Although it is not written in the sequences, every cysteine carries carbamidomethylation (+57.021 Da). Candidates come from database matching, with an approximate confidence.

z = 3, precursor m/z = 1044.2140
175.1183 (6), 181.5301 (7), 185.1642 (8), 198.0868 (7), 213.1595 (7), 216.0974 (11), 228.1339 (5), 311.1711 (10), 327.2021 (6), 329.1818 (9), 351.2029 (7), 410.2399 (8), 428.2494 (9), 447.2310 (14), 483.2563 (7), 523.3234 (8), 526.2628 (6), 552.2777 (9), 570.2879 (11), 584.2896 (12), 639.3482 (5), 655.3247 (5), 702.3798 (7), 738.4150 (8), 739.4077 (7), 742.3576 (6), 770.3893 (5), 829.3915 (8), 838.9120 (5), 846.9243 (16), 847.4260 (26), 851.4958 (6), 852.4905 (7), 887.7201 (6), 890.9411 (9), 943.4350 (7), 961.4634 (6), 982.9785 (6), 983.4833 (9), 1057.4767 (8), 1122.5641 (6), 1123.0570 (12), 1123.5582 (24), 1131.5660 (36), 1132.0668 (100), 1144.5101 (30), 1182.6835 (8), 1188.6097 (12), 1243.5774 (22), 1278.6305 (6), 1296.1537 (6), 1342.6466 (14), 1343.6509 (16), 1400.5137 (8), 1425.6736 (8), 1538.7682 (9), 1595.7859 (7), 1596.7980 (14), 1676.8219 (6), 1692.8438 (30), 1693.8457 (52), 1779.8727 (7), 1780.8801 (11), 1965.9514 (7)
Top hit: LVNTLNTIPSLGQSPGPVVVSNNSSAHGSQR - high
Modifications: none | Calculated mass: 3129.6167 Da | Error: +1.1 ppm | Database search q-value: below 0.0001 | From protein: Pogo transposable element with ZNF domain (POGZ, Q7Z3K3) | Protein positions: 320-350
Peak identities:
* 175.1183 = y1
* 447.2310 = y4
* 584.2896 = y5
* 655.3247 = y6
* 742.3576 = y7
* 829.3915 = y8
* 943.4350 = y9
* 1057.4767 = y10
* 1144.5101 = y11
* 1243.5774 = y12
* 1342.6466 = y13
* 1538.7682 = y15
* 1595.7859 = y16
* 1692.8438 = y17
* 846.9243 = y17 2+
* 1779.8727 = y18
* 982.9785 = y20 2+
* 1131.5660 = y23 2+
* 213.1595 = b2
* 327.2021 = b3
* 428.2494 = b4
* 1122.5641 = y23-H2O 2+
* 1123.0570 = y23-NH3 2+
* 410.2399 = b4-H2O
* 523.3234 = b5-H2O
* 738.4150 = b7-H2O
* 851.4958 = b8-H2O
* 852.4905 = b8-NH3
* 185.1642 = a2
* 198.0868 = internal NT-H2O
* 216.0974 = internal NT
* 228.1339 = internal LN
* 311.1711 = internal NTL-H2O
* 329.1818 = internal NTL
* 351.2029 = internal PGPV
* 483.2563 = internal PSLGQ
* 570.2879 = internal PSLGQS
* 847.4260 = y17 2+ 13C
* 983.4833 = y20 2+ 13C
* 1123.5582 = y23-NH3 2+ 13C
* 1343.6509 = y13 13C
* 1693.8457 = y17 13C
* 1780.8801 = y18 13C

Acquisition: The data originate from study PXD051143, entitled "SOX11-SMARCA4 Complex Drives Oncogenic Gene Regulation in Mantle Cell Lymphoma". This one is from Homo sapiens. enzyme=trypsin. MS/MS on Orbitrap Fusion Lumos, fragmentation by HCD.